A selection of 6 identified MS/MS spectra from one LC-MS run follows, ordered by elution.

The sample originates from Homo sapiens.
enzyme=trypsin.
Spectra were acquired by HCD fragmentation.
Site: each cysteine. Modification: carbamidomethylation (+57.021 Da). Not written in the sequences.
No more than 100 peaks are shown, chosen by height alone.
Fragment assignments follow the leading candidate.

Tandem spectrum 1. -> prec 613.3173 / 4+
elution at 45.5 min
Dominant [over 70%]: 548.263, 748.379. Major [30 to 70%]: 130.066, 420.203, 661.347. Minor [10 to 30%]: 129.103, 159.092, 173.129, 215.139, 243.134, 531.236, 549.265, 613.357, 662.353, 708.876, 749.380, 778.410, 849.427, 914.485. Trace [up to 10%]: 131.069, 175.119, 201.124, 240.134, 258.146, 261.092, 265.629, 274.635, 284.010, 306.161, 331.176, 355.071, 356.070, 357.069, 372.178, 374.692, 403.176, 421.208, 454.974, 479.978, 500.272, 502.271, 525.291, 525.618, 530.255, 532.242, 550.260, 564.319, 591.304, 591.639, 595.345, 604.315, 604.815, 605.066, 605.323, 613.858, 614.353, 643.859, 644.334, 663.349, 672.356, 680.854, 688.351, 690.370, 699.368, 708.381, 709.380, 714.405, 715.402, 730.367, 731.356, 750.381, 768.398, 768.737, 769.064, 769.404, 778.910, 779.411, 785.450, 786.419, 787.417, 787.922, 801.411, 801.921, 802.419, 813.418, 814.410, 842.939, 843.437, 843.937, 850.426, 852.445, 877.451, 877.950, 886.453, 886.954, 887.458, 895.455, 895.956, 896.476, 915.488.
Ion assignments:
* 175.119 = y1
* 306.161 = y2
* 420.203 = y3
* 548.263 = y4
* 274.635 = y4++
* 661.347 = y5
* 331.176 = y5++
* 748.379 = y6
* 374.692 = y6++
* 849.427 = y7
* 243.134 = b2
* 372.178 = b3
* 500.272 = b4
* 714.405 = b6
* 785.450 = b7
* 914.485 = b8
* 643.859 = b11++
* 708.381 = b12++
* 801.411 = b13++
* 895.455 = b15++
* 403.176 = y3-NH3
* 530.255 = y4-H2O
* 531.236 = y4-NH3
* 730.367 = y6-H2O
* 731.356 = y6-NH3
* 595.345 = b5-H2O
* 896.476 = b8-H2O
* 699.368 = b12-H2O++
* 842.939 = b14-H2O++
* 843.437 = b14-NH3++
* 886.453 = b15-H2O++
* 215.139 = a2
* 173.129 = internal SL-CO
* 201.124 = internal SL
* 240.134 = internal EK-H2O
* 258.146 = internal EK
* 261.092 = internal ME
* 502.271 = internal EKLM
* 159.092 = immonium W
* 421.208 = y3 M+1
* 532.242 = y4-NH3 M+1
* 549.265 = y4 M+1
* 662.353 = y5 M+1
* 715.402 = b6 M+1
* 749.380 = y6 M+1
* 750.381 = y6 M+2
* 843.937 = b14-NH3++ M+1
* 850.426 = y7 M+1
* 886.954 = b15-H2O++ M+1
* 887.458 = b15-H2O++ M+2
* 895.956 = b15++ M+1
* 915.488 = b8 M+1
What it could be:
1. LEEKLTAEKLMEWTSLQNMR (confidence 99%)
Modified residues: none | Theoretical neutral mass: 2449.2345 Da

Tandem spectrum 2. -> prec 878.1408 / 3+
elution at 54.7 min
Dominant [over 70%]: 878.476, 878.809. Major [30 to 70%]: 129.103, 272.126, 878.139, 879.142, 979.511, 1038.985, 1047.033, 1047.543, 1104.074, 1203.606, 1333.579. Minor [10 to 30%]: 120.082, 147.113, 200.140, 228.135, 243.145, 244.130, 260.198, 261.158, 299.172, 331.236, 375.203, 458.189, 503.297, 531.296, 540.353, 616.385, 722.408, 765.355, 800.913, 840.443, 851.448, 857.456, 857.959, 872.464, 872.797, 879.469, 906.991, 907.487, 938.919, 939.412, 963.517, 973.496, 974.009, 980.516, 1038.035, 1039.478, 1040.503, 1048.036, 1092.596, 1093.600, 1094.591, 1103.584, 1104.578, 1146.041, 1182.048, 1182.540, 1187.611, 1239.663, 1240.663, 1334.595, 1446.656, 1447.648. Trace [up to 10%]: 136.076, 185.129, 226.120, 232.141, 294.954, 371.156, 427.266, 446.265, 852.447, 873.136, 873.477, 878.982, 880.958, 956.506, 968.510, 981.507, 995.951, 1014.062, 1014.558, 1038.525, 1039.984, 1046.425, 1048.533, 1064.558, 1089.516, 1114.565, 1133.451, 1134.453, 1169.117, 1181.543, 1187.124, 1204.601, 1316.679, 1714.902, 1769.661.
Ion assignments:
* 147.113 = y1
* 260.198 = y2
* 331.236 = y3
* 446.265 = y4
* 722.408 = y6
* 851.448 = y7
* 979.511 = y8
* 1092.596 = y9
* 1239.663 = y10
* 973.496 = y16++
* 1047.033 = y17++
* 1103.584 = y18++
* 840.443 = y21+++
* 185.129 = b2
* 299.172 = b3
* 427.266 = b4
* 540.353 = b5
* 1187.124 = b20++
* 129.103 = y1-H2O
* 1038.035 = y17-H2O++
* 872.464 = parent-NH3+++
* 878.139 = parent+++
* 503.297 = internal NKLF
* 120.082 = immonium F
* 136.076 = immonium Y
* 852.447 = y7 M+1
* 872.797 = parent-NH3+++ M+1
* 873.136 = parent-NH3+++ M+2
* 873.477 = parent-NH3+++ M+3
* 878.476 = parent+++ M+1
* 878.809 = parent+++ M+2
* 879.142 = parent+++ M+3
* 980.516 = y8 M+1
* 1047.543 = y17++ M+1
* 1048.036 = y17++ M+2
* 1048.533 = y17++ M+3
* 1093.600 = y9 M+1
* 1240.663 = y10 M+1
What it could be:
1. IANKLFGEKTYQFLQEYLDAIK (confidence 99%)
Modified residues: none | Theoretical neutral mass: 2631.3948 Da

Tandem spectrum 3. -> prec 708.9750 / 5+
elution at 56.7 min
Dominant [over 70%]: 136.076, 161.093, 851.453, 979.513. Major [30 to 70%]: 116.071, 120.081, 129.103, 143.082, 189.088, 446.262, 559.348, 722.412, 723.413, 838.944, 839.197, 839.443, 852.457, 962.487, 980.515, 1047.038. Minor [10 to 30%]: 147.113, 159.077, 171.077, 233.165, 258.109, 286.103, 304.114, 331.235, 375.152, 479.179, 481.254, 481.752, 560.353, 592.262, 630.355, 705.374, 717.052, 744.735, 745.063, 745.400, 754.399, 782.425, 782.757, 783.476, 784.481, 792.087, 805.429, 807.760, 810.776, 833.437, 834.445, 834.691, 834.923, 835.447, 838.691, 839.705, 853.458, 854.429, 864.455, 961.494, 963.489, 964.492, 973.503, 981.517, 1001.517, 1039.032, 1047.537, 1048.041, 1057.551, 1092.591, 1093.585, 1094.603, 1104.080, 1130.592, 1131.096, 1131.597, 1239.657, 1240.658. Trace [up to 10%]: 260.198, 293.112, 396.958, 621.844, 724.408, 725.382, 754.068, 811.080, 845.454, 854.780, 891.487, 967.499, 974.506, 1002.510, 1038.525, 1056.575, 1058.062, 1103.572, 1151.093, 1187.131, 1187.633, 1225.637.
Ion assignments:
* 147.113 = y1
* 260.198 = y2
* 331.235 = y3
* 446.262 = y4
* 559.348 = y5
* 722.412 = y6
* 851.453 = y7
* 979.513 = y8
* 1092.591 = y9
* 1239.657 = y10
* 973.503 = y16++
* 1047.038 = y17++
* 1103.572 = y18++
* 189.088 = b2
* 304.114 = b3
* 375.152 = b4
* 1151.093 = b20++
* 129.103 = y1-H2O
* 833.437 = y7-H2O
* 961.494 = y8-H2O
* 962.487 = y8-NH3
* 481.254 = y8-H2O++
* 1038.525 = y17-NH3++
* 171.077 = b2-H2O
* 286.103 = b3-H2O
* 161.093 = a2
* 705.374 = parent-NH3^5
* 258.109 = internal QE
* 293.112 = internal YE
* 479.179 = internal DAYE
* 120.081 = immonium F
* 136.076 = immonium Y
* 481.752 = y8-H2O++ M+1
* 560.353 = y5 M+1
* 723.413 = y6 M+1
* 834.445 = y7-H2O M+1
* 835.447 = y7-H2O M+2
* 852.457 = y7 M+1
* 853.458 = y7 M+2
* 963.489 = y8-NH3 M+1
* 964.492 = y8-NH3 M+2
* 980.515 = y8 M+1
* 981.517 = y8 M+2
* 1039.032 = y17-NH3++ M+1
* 1047.537 = y17++ M+1
* 1048.041 = y17++ M+2
* 1093.585 = y9 M+1
* 1104.080 = y18++ M+1
* 1240.658 = y10 M+1
What it could be:
1. STDAYELKIANKLFGEKTYQFLQEYLDAIK as its M+1 isotope (confidence 90%)
Modified residues: none | Theoretical neutral mass: 3538.8236 Da

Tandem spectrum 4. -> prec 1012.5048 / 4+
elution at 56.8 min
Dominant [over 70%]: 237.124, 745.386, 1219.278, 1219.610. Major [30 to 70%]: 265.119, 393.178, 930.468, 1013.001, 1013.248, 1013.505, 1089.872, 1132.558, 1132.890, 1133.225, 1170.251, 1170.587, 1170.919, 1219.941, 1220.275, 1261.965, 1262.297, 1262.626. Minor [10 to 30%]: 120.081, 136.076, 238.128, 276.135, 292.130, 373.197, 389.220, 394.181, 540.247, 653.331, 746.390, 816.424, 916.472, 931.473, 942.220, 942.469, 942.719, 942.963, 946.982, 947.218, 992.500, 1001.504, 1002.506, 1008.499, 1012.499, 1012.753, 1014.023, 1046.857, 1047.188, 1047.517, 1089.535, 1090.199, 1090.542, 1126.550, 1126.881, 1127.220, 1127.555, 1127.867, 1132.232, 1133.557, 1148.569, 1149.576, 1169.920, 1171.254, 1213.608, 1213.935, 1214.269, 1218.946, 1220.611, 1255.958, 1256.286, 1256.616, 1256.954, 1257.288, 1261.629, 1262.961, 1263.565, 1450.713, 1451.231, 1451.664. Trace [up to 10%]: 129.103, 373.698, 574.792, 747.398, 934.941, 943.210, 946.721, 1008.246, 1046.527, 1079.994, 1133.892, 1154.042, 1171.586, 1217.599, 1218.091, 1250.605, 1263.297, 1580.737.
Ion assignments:
* 745.386 = y6
* 373.197 = y6++
* 816.424 = y7
* 930.468 = y8
* 1001.504 = y9
* 1148.569 = y10
* 574.792 = y10++
* 1451.664 = y13
* 1580.737 = y14
* 1079.994 = y19++
* 1217.599 = y21++
* 1046.527 = y27+++
* 1089.535 = y28+++
* 1132.232 = y29+++
* 1169.920 = y30+++
* 1218.946 = y31+++
* 1261.629 = y32+++
* 265.119 = b2
* 393.178 = b3
* 540.247 = b4
* 653.331 = b5
* 129.103 = y1-H2O
* 1132.558 = b18-NH3++
* 237.124 = a2
* 1008.246 = parent-NH3++++
* 1012.499 = parent++++
* 276.135 = internal QF
* 292.130 = internal YQ
* 389.220 = internal QFL
* 120.081 = immonium F
* 136.076 = immonium Y
* 238.128 = a2 M+1
* 373.698 = y6++ M+1
* 394.181 = b3 M+1
* 746.390 = y6 M+1
* 747.398 = y6 M+2
* 931.473 = y8 M+1
* 1002.506 = y9 M+1
* 1008.499 = parent-NH3++++ M+1
* 1012.753 = parent++++ M+1
* 1013.001 = parent++++ M+2
* 1013.248 = parent++++ M+3
* 1046.857 = y27+++ M+1
* 1047.188 = y27+++ M+2
* 1047.517 = y27+++ M+3
* 1089.872 = y28+++ M+1
* 1090.199 = y28+++ M+2
* 1090.542 = y28+++ M+3
* 1149.576 = y10 M+1
* 1170.251 = y30+++ M+1
* 1170.587 = y30+++ M+2
* 1170.919 = y30+++ M+3
* 1218.091 = y21++ M+1
* 1219.278 = y31+++ M+1
* 1219.610 = y31+++ M+2
* 1219.941 = y31+++ M+3
* 1261.965 = y32+++ M+1
* 1262.297 = y32+++ M+2
* 1262.626 = y32+++ M+3
What it could be:
1. TYQFLQEYLDAIKKFYQTSVESTDFANAPEESRK (confidence 90%)
Modified residues: none | Theoretical neutral mass: 4045.9585 Da

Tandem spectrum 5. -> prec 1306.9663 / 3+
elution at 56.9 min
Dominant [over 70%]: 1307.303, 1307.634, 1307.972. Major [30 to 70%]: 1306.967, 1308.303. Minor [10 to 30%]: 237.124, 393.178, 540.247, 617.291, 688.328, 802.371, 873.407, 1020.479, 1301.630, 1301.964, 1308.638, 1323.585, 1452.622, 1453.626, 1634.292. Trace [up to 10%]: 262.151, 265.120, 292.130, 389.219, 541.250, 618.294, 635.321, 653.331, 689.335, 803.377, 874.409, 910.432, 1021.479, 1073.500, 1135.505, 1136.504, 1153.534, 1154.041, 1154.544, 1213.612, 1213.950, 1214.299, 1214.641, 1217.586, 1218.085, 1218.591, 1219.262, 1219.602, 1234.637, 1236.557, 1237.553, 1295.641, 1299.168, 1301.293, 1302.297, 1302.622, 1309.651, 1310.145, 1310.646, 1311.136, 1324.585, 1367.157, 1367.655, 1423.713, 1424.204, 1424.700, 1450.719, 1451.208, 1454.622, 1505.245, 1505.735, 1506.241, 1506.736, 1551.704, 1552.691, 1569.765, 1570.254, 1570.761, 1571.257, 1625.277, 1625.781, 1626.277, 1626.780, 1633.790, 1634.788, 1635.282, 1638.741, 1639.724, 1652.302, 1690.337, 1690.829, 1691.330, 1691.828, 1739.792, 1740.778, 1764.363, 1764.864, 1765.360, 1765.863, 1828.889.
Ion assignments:
* 262.151 = y2
* 617.291 = y5
* 688.328 = y6
* 802.371 = y7
* 873.407 = y8
* 1020.479 = y9
* 1135.505 = y10
* 1236.557 = y11
* 1323.585 = y12
* 1452.622 = y13
* 1551.704 = y14
* 1638.741 = y15
* 1739.792 = y16
* 1153.534 = y20++
* 1217.586 = y21++
* 1367.157 = y24++
* 1423.713 = y25++
* 1505.245 = y26++
* 1569.765 = y27++
* 1633.790 = y28++
* 1690.337 = y29++
* 265.120 = b2
* 393.178 = b3
* 540.247 = b4
* 653.331 = b5
* 910.432 = b7
* 1073.500 = b8
* 1625.277 = y28-NH3++
* 635.321 = b5-H2O
* 237.124 = a2
* 1301.293 = parent-NH3+++
* 1306.967 = parent+++
* 292.130 = internal YQ
* 389.219 = internal QFL
* 541.250 = b4 M+1
* 618.294 = y5 M+1
* 689.335 = y6 M+1
* 803.377 = y7 M+1
* 874.409 = y8 M+1
* 1021.479 = y9 M+1
* 1136.504 = y10 M+1
* 1154.041 = y20++ M+1
* 1154.544 = y20++ M+2
* 1218.085 = y21++ M+1
* 1218.591 = y21++ M+2
* 1237.553 = y11 M+1
* 1301.630 = parent-NH3+++ M+1
* 1301.964 = parent-NH3+++ M+2
* 1302.297 = parent-NH3+++ M+3
* 1307.303 = parent+++ M+1
* 1307.634 = parent+++ M+2
* 1307.972 = parent+++ M+3
* 1324.585 = y12 M+1
* 1367.655 = y24++ M+1
* 1424.204 = y25++ M+1
* 1424.700 = y25++ M+2
* 1453.626 = y13 M+1
* 1454.622 = y13 M+2
* 1505.735 = y26++ M+1
* 1506.241 = y26++ M+2
* 1506.736 = y26++ M+3
* 1570.254 = y27++ M+1
* 1570.761 = y27++ M+2
* 1571.257 = y27++ M+3
* 1625.781 = y28-NH3++ M+1
* 1626.277 = y28-NH3++ M+2
* 1626.780 = y28-NH3++ M+3
* 1634.292 = y28++ M+1
* 1634.788 = y28++ M+2
* 1635.282 = y28++ M+3
* 1690.829 = y29++ M+1
* 1691.330 = y29++ M+2
* 1691.828 = y29++ M+3
What it could be:
1. TYQFLQEYLDAIKKFYQTSVESTDFANAPEESR (confidence 99%)
Modified residues: none | Theoretical neutral mass: 3917.8636 Da

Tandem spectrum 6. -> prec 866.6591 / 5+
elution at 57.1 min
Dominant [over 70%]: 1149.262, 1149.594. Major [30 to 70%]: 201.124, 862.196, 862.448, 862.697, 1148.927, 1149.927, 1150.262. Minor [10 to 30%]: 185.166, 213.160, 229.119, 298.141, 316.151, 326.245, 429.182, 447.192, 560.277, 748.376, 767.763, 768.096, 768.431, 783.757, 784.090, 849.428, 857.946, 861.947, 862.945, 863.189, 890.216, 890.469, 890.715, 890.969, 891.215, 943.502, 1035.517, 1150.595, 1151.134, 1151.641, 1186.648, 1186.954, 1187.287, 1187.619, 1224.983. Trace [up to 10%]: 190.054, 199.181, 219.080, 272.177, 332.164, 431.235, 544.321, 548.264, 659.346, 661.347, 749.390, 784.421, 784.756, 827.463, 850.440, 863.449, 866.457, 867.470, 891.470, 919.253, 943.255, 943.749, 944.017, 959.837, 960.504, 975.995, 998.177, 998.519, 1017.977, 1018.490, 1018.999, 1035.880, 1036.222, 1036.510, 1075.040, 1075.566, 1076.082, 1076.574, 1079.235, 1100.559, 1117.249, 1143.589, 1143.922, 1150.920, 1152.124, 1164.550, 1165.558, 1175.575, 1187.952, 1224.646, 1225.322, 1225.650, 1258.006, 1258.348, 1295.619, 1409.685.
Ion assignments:
* 548.264 = y4
* 661.347 = y5
* 748.376 = y6
* 849.428 = y7
* 1035.517 = y8
* 1164.550 = y9
* 975.995 = y16++
* 1148.927 = y29+++
* 229.119 = b2
* 316.151 = b3
* 447.192 = b4
* 560.277 = b5
* 659.346 = b6
* 1018.490 = y8-NH3
* 298.141 = b3-H2O
* 429.182 = b4-H2O
* 201.124 = a2
* 326.245 = internal IVL
* 332.164 = internal LSM
* 431.235 = internal SMIV
* 1149.262 = y29+++ M+1
* 1149.594 = y29+++ M+2
* 1149.927 = y29+++ M+3
* 1165.558 = y9 M+1
What it could be:
1. DLSMIVLLPNEIDGLQKLEEKLTAEKLMEWTSLQNMR (confidence 90%)
Modified residues: none | Theoretical neutral mass: 4328.2470 Da